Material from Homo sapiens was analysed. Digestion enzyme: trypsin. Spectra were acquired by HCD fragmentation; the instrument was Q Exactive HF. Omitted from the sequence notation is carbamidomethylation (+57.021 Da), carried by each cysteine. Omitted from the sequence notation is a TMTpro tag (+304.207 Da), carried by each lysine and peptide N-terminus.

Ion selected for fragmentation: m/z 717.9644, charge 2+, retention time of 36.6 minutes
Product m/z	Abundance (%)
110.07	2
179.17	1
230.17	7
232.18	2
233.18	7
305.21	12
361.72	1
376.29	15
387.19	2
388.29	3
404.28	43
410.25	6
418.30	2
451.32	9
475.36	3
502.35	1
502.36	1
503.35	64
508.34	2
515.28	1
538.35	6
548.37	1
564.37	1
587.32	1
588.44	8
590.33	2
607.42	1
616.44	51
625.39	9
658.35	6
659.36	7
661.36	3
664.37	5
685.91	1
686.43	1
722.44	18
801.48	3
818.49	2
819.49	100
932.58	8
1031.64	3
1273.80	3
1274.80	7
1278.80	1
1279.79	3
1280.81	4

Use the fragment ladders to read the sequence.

Precursor m/z 717.9644, charge 2+, neutral mass 1433.914 Da.

Series: y; read from: C-terminus; start: water plus a proton (19.018):
y1 451.32: +432.30 = K(+304.21)
y2 538.35: +87.03 = S
y3 625.39: +87.04 = S
y4 722.44: +97.05 = P
y5 819.49: +97.05 = P
y6 932.58: +113.09 = L/I
y7 1031.64: +99.06 = V
Difference between MH+ and the last y ion: 403.28 = V with the terminal +304.21

b series, reading in from the N-terminus, initial value a proton (1.007):
b1 404.28: +403.27 = V with the terminal +304.21
b2 503.35: +99.07 = V
b3 616.44: +113.09 = L/I

The match is the peptide VVIPPSSK. Its calculated mass is 1433.910 Da. Caveat: nothing in these steps tells L from I.

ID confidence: 99%
Ions assigned: 305.21 is whole tag | 361.72 is y4++ | 376.29 is a1+ | 404.28 is b1+ | 410.25 is y5++ | 451.32 is y1+ | 475.36 is a2+ | 503.35 is b2+ | 538.35 is y2+ | 588.44 is a3+ | 616.44 is b3+ | 625.39 is y3+ | 722.44 is y4+ | 801.48 is y5-H2O+ | 819.49 is y5+ | 932.58 is y6+ | 1031.64 is y7+